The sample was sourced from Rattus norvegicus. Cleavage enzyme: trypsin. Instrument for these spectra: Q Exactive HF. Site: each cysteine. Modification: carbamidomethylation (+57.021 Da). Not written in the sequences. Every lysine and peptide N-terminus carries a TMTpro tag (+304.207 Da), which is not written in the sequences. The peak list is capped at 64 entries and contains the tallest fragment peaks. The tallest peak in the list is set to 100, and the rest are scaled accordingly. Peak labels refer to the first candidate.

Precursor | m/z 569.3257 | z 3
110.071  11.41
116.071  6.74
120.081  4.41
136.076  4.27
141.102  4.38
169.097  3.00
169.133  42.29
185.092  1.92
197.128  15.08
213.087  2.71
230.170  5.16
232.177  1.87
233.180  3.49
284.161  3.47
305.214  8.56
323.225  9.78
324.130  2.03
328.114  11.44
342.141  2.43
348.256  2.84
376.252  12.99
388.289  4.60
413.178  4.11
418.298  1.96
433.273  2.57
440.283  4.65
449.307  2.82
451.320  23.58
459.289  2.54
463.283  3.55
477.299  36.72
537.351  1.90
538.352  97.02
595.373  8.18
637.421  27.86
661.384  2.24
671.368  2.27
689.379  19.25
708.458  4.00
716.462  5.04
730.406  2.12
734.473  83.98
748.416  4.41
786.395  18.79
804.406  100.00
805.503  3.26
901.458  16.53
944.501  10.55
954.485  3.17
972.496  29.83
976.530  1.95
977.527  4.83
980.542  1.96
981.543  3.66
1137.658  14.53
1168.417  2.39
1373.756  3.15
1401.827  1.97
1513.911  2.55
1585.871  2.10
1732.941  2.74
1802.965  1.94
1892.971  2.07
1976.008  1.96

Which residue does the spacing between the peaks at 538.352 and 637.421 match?
The separation is 99.069, consistent with valine (V) at residue mass 99.068.

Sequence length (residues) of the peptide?
The peptide is 11 residues long.

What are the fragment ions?
int PA-CO (141.102), int PA (169.097), int PV-CO (169.133), int PD-CO (185.092), int PV (197.128), int PD (213.087), int PVS (284.161), intact tag (305.214), int PDD (328.114), a1 (348.256), b1 (376.252), a2 (449.307), y1 (451.320), b2-H2O (459.289), b2 (477.299), y2 (538.352), y3 (637.421), a4 (661.384), b4-H2O (671.368), b4 (689.379), y4-H2O (716.462), y4 (734.473), b5-H2O (786.395), b5 (804.406), y5 (805.503), b6 (901.458), a7 (944.501), b7-H2O (954.485), b7 (972.496)

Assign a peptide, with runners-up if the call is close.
{"ATPDDPAPVSK": "very strong"}